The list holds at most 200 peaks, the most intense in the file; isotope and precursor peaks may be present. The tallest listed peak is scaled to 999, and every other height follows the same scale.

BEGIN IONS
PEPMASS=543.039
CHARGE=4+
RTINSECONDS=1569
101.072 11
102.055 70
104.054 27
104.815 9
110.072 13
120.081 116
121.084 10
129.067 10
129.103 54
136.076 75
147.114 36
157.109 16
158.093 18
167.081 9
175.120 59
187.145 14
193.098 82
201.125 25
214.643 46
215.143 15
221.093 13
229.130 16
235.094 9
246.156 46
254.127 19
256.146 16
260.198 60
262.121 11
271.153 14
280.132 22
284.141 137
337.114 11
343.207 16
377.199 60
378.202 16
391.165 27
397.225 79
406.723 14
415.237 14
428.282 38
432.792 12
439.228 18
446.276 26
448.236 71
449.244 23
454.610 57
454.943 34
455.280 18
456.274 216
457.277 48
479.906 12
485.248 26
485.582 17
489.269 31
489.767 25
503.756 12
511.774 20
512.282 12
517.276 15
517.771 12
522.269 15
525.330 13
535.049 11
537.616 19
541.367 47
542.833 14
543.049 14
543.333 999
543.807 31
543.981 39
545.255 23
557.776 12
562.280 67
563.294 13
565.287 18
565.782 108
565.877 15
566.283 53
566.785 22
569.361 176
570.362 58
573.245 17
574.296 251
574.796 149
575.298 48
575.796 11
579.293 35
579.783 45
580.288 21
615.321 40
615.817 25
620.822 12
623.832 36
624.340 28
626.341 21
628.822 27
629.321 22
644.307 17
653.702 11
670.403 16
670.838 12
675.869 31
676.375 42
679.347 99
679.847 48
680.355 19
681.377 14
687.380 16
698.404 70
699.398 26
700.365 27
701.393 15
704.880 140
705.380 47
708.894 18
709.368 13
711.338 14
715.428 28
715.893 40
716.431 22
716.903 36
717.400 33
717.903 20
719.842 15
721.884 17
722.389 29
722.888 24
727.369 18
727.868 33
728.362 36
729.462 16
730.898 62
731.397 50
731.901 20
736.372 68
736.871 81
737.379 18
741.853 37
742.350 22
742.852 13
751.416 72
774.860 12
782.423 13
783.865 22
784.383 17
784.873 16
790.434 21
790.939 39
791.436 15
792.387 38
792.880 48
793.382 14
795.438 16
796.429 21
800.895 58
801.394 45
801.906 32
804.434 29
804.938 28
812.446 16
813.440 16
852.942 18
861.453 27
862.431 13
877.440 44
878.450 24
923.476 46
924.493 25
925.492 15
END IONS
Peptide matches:
1. RWLLENQ(-nh3)VNRPAFNAMAR [75%]
2. RWLLENQVN(-nh3)RPAFNAMAR [15%]
These differ only in where the modification sits.
Protein's organism: Acididesulfobacillus acetoxydans
Fragment ions (top candidate): 102.06 [immonium E]; 104.05 [immonium M]; 120.08 [immonium F]; 121.08 [immonium F+i]; 157.11 [y1-H2O]; 158.09 [y1-NH3]; 175.12 [y1]; 229.13 [y2-NH3]; 246.16 [y2]; 262.12 [int(FN)]; 271.15 [int(NR)]; 377.20 [y3]; 378.20 [y3+i]; 406.72 [b6^2]; 428.28 [a3]; 439.23 [y8^2]; 448.24 [y4]; 449.24 [y4+i]; 456.27 [b3]; 457.28 [b3+i]; 511.77 [b8^2]; 517.28 [y9^2]; 541.37 [a4]; 545.26 [y5-NH3]; 562.28 [y5]; 565.78 [y10-NH3^2]; 566.28 [y10-NH3^2+i]; 566.79 [y10-NH3^2+2i]; 569.36 [b4]; 570.36 [b4+i]; 574.30 [y10^2]; 574.80 [y10^2+i]; 575.30 [y10^2+2i]; 575.80 [y10^2+3i]; 615.32 [y11-NH3^2]; 615.82 [y11-NH3^2+i]; 623.83 [y11^2]; 670.40 [a5]; 670.84 [y12-NH3^2]; 679.35 [y12^2]; 679.85 [y12^2+i]; 680.36 [y12^2+2i]; 681.38 [b5-NH3]; 698.40 [b5]; 721.88 [b12-H2O^2]; 722.39 [b12-NH3^2]; 722.89 [b12-NH3^2+i]; 730.90 [b12^2]; 731.40 [b12^2+i]; 731.90 [b12^2+2i]; 736.37 [y13^2]; 736.87 [y13^2+i]; 737.38 [y13^2+2i]; 792.39 [y14-NH3^2]; 800.90 [y14^2]; 801.39 [y14^2+i]; 804.43 [b13^2]; 804.94 [b13^2+i]; 812.45 [b6]; 852.94 [b14-NH3^2]; 861.45 [b14^2]; 877.44 [y8]; 878.45 [y8+i]; 923.48 [b7]

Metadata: Taxonomy: Acididesulfobacillus acetoxydans. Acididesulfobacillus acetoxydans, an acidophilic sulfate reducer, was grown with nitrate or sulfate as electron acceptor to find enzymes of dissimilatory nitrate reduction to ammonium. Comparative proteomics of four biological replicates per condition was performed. Cells sonicated, proteins reduced, alkylated, captured by protein aggregation capture, trypsin digested, C8 cleanup; nanoLC EASY-nLC1000 C18 50 min gradient, Orbitrap Exploris 480 DDA, MaxQuant LFQ. Sample details: strain: DSM 29876; material: cells; medium: anoxic basal medium with glycerol and yeast extract; time: mid-exponential phase; treatment: sulfate as electron acceptor (20 mM sulfate). The digest was prepared with trypsin. Data were collected with HCD fragmentation on Orbitrap Exploris 480.